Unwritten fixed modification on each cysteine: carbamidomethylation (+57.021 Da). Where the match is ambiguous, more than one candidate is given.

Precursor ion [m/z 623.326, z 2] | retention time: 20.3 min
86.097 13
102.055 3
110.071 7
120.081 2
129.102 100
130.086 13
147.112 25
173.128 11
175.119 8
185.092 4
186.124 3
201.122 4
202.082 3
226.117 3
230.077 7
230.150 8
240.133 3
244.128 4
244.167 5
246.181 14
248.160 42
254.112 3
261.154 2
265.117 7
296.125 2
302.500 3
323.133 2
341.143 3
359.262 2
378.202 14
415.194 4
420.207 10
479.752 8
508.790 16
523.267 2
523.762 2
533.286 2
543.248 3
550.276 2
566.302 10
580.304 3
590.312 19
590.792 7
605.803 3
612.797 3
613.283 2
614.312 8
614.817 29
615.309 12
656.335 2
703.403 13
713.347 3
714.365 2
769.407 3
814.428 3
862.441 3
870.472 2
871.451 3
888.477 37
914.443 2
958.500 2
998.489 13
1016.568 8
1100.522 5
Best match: NDKGQLGLGDTK (almost certain, 99%)
Modifications: none
Molecular formula: C51H88N16O20
Monoisotopic mass: 1244.6361 Da
Backbone bonds with an ion: 10 of 11
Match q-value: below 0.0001
Protein match: Protein RCC2 homolog (100119107, A0A7M7QRQ6)
Protein positions: 145-156
Taxon: Nasonia vitripennis
Residues whose order the peaks leave open: G9-D10
Annotation:
86.097 13 imm L/I
102.055 3 n/a
110.071 7 n/a
120.081 2 n/a
129.102 100 y1-H2O
130.086 13 y1-NH3
147.112 25 y1
173.128 11 n/a
175.119 8 n/a
185.092 4 n/a
186.124 3 int. KG
201.122 4 n/a
202.082 3 a2
226.117 3 n/a
230.077 7 b2
230.150 8 y2-H2O
240.133 3 n/a
244.128 4 int. DK
244.167 5 n/a
246.181 14 n/a
248.160 42 y2
254.112 3 n/a
261.154 2 n/a
265.117 7 n/a
296.125 2 n/a
302.500 3 n/a
323.133 2 n/a
341.143 3 b3-NH3
359.262 2 n/a
378.202 14 n/a
415.194 4 b4
420.207 10 y4
479.752 8 n/a
508.790 16 y10^2+
523.267 2 n/a
523.762 2 n/a
533.286 2 y5
543.248 3 b5
550.276 2 b11^2+
566.302 10 y11^2+
580.304 3 n/a
590.312 19 y6
590.792 7 n/a
605.803 3 n/a
612.797 3 n/a
613.283 2 n/a
614.312 8 prec-H2O^2+
614.817 29 prec-NH3^2+
615.309 12 n/a
656.335 2 b6
703.403 13 y7
713.347 3 b7
714.365 2 n/a
769.407 3 n/a
814.428 3 y8-NH3
862.441 3 n/a
870.472 2 y9-H2O
871.451 3 y9-NH3
888.477 37 y9
914.443 2 n/a
958.500 2 n/a
998.489 13 b10
1016.568 8 y10
1100.522 5 n/a

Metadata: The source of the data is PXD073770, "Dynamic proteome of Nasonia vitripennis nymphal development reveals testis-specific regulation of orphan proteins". The sample was sourced from Nasonia vitripennis. For digestion, trypsin was used. MS instrument: Q Exactive HF.